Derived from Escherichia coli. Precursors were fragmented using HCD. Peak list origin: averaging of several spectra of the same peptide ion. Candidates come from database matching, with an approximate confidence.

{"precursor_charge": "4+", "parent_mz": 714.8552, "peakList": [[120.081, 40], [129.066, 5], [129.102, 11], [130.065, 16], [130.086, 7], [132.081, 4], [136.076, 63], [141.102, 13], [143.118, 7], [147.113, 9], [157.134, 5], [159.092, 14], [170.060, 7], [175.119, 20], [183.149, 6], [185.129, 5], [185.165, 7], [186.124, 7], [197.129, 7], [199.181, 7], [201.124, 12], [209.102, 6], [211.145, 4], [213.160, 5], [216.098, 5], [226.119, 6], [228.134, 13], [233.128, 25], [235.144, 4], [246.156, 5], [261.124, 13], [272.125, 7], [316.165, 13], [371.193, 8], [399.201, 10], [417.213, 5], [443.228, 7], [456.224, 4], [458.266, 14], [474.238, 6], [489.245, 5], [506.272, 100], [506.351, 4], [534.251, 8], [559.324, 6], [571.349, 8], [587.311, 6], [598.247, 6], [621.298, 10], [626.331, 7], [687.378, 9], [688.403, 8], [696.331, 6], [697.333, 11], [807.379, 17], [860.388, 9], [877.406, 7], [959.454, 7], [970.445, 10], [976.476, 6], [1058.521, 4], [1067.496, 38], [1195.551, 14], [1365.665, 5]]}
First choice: VQNTN[Deamidated]GVYVVPAFTGLGAPYWDPYAR
Confidence in the match: 90%
Close rivals: VQN[Deamidated]TNGVYVVPAFTGLGAPYWDPYAR (confidence 10%)
Same sequence; the site is what is uncertain.
Mods: deamidation on N5 | Formula: C134H190N32O38 | Explained intensity: 69% | Backbone bonds with an ion: 13 of 25 | From protein: Glycerol kinase (glpK, P0A6F3) | Taxon: Escherichia coli
Fragment ions (first sequence): {"y_4": 506.27, "immonium Y": 136.08, "immonium F": 120.08, "y_8": 1067.50, "int PY-CO": 233.13, "y_1": 175.12, "y_6": 807.38, "immonium W": 159.09, "y_10": 1195.55, "int PY": 261.12, "int PAF": 316.17, "b_2": 228.13, "y_5": 621.30, "y_7": 970.45, "b_8-NH3": 860.39, "y_8 2+": 534.25, "b_4": 443.23, "b_8": 877.41, "int N[Deamidated]GV": 272.13, "b_9-NH3": 959.45, "int VP": 197.13, "int GAP": 226.12, "int PAFTGL": 587.31, "b_9": 976.48, "b_7-H2O": 696.33, "int PAFTG": 474.24, "b_6-NH3": 598.25, "int GA": 129.07, "y_2": 246.16, "int PAFT": 417.21, "int NT": 216.10, "y_12": 1365.67, "y_4-NH3": 489.25, "b_10-NH3": 1058.52}